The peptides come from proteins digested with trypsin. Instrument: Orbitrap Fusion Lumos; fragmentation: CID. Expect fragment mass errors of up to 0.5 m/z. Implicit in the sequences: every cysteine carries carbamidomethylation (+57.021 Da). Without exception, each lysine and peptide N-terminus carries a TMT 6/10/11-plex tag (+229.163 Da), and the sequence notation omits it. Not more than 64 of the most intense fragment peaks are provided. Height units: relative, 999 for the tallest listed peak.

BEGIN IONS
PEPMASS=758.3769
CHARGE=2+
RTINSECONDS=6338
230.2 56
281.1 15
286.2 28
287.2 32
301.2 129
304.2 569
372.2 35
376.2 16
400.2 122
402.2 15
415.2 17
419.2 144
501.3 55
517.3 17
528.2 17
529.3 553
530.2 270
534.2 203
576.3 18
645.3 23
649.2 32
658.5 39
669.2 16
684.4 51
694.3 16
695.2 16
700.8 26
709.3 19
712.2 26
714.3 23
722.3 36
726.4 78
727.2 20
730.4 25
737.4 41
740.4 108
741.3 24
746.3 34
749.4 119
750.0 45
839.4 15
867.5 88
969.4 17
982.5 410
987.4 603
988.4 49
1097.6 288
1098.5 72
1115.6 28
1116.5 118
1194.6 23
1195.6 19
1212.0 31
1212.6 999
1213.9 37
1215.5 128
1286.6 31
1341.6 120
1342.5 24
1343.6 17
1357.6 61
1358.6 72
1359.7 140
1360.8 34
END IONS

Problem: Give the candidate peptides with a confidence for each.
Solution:
1) AVEPQLDDDER [near certain]

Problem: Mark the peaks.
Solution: 286.2 [y2-H2O], 287.2 [y2-NH3], 301.2 [b1], 304.2 [y2], 372.2 [a2], 400.2 [b2], 402.2 [y3-NH3], 419.2 [y3], 501.3 [a3], 529.3 [b3], 534.2 [y4], 649.2 [y5], 726.4 [a5], 737.4 [b5-NH3], 749.4 [p-H2O²⁺], 867.5 [b6], 969.4 [y8-H2O], 982.5 [b7], 987.4 [y8], 988.4 [y8 13C], 1097.6 [b8], 1116.5 [y9], 1194.6 [b9-H2O], 1212.6 [b9], 1215.5 [y10], 1341.6 [b10], 1342.5 [b10 13C]

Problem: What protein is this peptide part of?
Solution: Phospholipid transfer protein (Pltp, E9PSP1), residues 356 to 366; it is shared, with other genes numbering 1.